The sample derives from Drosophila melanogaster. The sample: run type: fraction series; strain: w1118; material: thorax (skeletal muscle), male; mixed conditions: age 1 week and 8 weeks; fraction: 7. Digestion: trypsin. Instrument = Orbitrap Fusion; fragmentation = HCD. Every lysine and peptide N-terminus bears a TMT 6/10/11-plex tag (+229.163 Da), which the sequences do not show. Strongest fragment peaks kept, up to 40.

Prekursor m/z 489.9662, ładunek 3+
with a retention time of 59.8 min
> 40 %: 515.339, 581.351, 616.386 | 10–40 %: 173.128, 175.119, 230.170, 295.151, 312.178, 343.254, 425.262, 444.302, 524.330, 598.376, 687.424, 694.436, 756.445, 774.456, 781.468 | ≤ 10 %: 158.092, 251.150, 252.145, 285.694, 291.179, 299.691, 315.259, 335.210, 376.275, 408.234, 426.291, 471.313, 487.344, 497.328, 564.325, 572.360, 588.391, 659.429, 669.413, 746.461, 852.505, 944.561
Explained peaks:
158.09  y1-NH3
175.12  y1
230.17  whole tag
251.15  internal IH
291.18  y5^2+
295.15  y2-NH3
312.18  y2
315.26  a1
343.25  b1
408.23  y3-NH3
425.26  y3
426.29  b2-H2O
444.30  b2
487.34  a3
497.33  b3-H2O
515.34  b3
524.33  y4
564.33  y5-NH3
581.35  y5
588.39  a4
598.38  b4-H2O
616.39  b4
659.43  a5
669.41  b5-H2O
687.42  b5
694.44  y6
746.46  a6
756.45  b6-H2O
774.46  b6
781.47  y7
852.51  y8
944.56  b8
Plausible peptides:
1. LTATASLGVIHR - almost certain
Modified residues: only the fixed ones; Mass error: -0.3 ppm; From protein: 26S proteasome non-ATPase regulatory subunit 1 (Rpn2, Q9V3P6); Residues: 417-428; Species: Drosophila melanogaster; Precursor neutral mass: 1466.877 Da; Residues whose order the peaks leave open: none